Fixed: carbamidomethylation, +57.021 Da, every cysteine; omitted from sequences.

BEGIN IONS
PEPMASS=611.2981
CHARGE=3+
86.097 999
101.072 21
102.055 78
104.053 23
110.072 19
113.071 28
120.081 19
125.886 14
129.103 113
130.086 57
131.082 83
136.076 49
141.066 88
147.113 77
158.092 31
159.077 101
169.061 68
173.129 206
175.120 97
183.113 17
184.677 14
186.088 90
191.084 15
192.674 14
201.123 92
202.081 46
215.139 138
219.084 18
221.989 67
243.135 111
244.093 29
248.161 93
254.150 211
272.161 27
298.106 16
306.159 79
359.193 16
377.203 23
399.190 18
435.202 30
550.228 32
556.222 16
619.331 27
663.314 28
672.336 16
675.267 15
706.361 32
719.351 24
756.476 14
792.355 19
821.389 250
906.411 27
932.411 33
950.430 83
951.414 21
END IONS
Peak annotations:
147.113	y_1
435.202	y_3
550.228	y_4
663.314	y_5
159.077	b_2
272.161	b_3
359.193	b_4
129.103	y_1-18
130.086	y_1-17
141.066	b_2-18
254.150	b_3-18
131.082	a_2
173.129	SL-28 internal
183.113	SL-18 internal
201.123	SL internal
244.093	DQ internal
86.097	imm(L/I)
101.072	imm(Q)
136.076	imm(Y)
Peptide call: ASLSGRYRDYIDQCK - 0.99
Error: +2.3 ppm | Cleavages seen: 7 of 14 | Source protein: Uncharacterized protein (SMACR_00219, A0A8S9A8Z2) | Species: Sordaria macrospora

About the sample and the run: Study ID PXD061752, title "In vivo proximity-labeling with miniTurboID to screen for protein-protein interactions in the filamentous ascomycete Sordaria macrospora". The specimen is from Sordaria macrospora. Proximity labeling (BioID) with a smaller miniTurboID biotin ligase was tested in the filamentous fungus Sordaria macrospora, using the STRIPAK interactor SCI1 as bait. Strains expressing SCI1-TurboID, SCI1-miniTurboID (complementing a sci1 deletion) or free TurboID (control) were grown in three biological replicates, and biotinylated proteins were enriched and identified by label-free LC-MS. The sample: material: mycelium, biotin affinity-enriched proteins; medium: Biomalt maize medium. Digest: trypsin. The instrument used was Q Exactive HF. Charge deconvolution was applied to those fragments whose charge was readable.